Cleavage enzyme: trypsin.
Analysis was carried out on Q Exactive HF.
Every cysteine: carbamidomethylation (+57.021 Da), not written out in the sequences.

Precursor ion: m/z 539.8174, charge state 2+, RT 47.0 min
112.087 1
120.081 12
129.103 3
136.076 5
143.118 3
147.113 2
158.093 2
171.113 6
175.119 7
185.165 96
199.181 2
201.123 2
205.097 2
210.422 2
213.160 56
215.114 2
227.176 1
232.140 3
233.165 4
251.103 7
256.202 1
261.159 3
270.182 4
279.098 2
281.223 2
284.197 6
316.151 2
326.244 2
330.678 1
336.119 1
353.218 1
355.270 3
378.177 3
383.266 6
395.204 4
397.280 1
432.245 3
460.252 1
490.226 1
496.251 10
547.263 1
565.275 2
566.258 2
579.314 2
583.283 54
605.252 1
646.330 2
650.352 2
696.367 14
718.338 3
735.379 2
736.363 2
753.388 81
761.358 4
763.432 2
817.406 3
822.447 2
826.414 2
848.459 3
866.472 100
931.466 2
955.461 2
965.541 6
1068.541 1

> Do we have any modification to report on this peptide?
No, nothing to report.

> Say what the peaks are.
* 175.119 = y1 +R
* 232.140 = y2 +G
* 395.204 = y3 +Y
* 496.251 = y4 +T
* 583.283 = y5 +S
* 696.367 = y6 +I
* 753.388 = y7 +G
* 866.472 = y8 +L
* 965.541 = y9 +V
* 213.160 = b2 +LV
* 326.244 = b3 +L
* 383.266 = b4 +G
* 158.093 = y1-NH3
* 215.114 = y2-NH3
* 378.177 = y3-NH3
* 565.275 = y5-H2O
* 566.258 = y5-NH3
* 735.379 = y7-H2O
* 736.363 = y7-NH3
* 848.459 = y8-H2O
* 185.165 = a2
* 355.270 = a4
* 143.118 = internal LG-CO
* 171.113 = internal LG
* 201.123 = internal IS
* 270.182 = internal VLG
* 284.197 = internal LGI
* 112.087 = Imm-R-NH3
* 136.076 = Imm-Y

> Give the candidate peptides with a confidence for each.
{"LVLGISTYGR": 0.85, "IVLGISTYGR": 0.10}
I/L variants: identical fragment masses.

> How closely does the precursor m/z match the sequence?
The expected m/z is 539.8164, making the error +1.9 ppm.